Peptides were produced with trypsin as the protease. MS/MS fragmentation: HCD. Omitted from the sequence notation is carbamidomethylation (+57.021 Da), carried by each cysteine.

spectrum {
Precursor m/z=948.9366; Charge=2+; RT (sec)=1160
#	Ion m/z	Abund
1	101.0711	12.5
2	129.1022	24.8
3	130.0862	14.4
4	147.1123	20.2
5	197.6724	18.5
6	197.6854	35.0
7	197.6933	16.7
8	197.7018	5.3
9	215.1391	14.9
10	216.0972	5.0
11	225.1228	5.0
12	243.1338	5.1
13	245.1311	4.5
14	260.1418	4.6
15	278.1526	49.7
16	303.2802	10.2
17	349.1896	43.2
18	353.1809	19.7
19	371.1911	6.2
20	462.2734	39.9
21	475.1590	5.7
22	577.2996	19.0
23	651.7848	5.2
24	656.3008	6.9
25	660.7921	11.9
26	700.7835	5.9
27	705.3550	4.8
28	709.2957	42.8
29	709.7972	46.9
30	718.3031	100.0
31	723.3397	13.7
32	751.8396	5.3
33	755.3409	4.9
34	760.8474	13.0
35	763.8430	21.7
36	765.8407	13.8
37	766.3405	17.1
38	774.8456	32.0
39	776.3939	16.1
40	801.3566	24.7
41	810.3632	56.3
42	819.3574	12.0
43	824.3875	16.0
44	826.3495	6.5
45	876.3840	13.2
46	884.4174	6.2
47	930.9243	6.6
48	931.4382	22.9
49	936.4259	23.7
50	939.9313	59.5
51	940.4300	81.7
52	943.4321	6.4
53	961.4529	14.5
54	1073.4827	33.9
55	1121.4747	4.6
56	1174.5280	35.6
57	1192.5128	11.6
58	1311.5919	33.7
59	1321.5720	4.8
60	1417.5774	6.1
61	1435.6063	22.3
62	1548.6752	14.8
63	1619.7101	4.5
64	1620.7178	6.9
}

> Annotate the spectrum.
147.1123  y1
278.1526  y2
349.1896  y3
462.2734  y4
577.2996  y5
705.3550  y6
776.3939  y7
936.4259  y8
1073.4827  y9
1174.5280  y10
1311.5919  y11
656.3008  y11++
763.8430  y13++
884.4174  y15++
243.1338  b2
371.1911  b3
723.3397  b6
824.3875  b7
961.4529  b8
1121.4747  b9
1192.5128  b10
660.7921  b11++
1435.6063  b12
718.3031  b12++
1548.6752  b13
774.8456  b13++
1619.7101  b14
810.3632  b14++
129.1022  y1-H2O
130.0862  y1-NH3
260.1418  y2-H2O
819.3574  y14-NH3++
225.1228  b2-H2O
353.1809  b3-H2O
943.4321  b8-H2O
651.7848  b11-H2O++
1417.5774  b12-H2O
709.2957  b12-H2O++
765.8407  b13-H2O++
801.3566  b14-H2O++
215.1391  a2
939.9313  p-H2O++
940.4300  p-NH3++
216.0972  internal QS
475.1590  internal CAQD
101.0711  immonium Q
709.7972  b12-H2O++ isotope
766.3405  b13-H2O++ isotope
1620.7178  b14 isotope

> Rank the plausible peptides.
ELQSQHTHCAQDLAMK
ID confidence: high
Lower-ranked matches: -

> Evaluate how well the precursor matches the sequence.
The m/z should be 948.9382 in theory, so the error is -1.7 ppm.

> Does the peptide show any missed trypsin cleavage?
Zero.

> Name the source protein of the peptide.
Sperm-associated antigen 5 (SPAG5, Q96R06), residues 738 to 753.

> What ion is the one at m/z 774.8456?
The ion at m/z 774.8456 is b13++, corresponding to the first 13 residues (ELQSQHTHCAQDL), charge 2+.